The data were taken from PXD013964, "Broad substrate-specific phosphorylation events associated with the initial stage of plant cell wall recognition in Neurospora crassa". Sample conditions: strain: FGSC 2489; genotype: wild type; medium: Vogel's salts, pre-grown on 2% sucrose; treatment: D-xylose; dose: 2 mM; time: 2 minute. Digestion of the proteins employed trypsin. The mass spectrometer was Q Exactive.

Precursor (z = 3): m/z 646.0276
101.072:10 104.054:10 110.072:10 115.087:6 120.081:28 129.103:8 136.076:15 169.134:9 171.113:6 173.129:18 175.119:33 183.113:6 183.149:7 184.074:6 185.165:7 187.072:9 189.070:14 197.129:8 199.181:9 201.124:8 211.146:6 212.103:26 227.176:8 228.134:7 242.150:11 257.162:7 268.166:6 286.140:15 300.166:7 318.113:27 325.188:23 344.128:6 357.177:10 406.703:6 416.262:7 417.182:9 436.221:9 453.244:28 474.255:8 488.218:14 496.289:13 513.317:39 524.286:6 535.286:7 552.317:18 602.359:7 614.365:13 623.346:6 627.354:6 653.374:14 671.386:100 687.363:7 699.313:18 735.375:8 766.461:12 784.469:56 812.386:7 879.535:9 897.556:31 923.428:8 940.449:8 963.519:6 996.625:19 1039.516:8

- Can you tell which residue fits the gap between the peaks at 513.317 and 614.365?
  The gap equals 101.048 and corresponds to threonine (T), which has a residue mass of 101.048.

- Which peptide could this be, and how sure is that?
  - MGEVAPNLQVILGTPVAAR	firm

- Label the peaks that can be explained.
  y7	671.386
y8	784.469
y5	513.317
y1	175.119
y9	897.556
internal PNLQ	453.244
b3	318.113
internal PN	212.103
internal PNL	325.188
y10	996.625
internal PNLQV	552.317
b7	699.313
internal GEV	286.140
b2	189.070
y7-H2O	653.374
b5	488.218
y6	614.365
y5-NH3	496.289
y8-H2O	766.461
internal LQ	242.150
immonium M	104.054
immonium Q	101.072
internal GEVA	357.177
b4	417.182
internal PV-CO	169.134
internal GE	187.072
internal IL-CO	199.181
b9-NH3	923.428
internal PV	197.129
internal IL	227.176
y4	416.262
internal NL	228.134
y5(2+)	257.162
y3-NH3	300.166
internal VAP	268.166
internal VA	171.113

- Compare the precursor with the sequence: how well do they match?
  The computed m/z is 646.0277; the error is therefore -0.1 ppm.

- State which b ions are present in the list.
  b2, b3, b4, b5 and b7.

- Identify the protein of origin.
  Nucleolar protein 56 (NCU06943, Q7S0H3), residues 299 to 317.

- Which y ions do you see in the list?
  y1, y4, y5, y6, y7, y8, y9 and y10.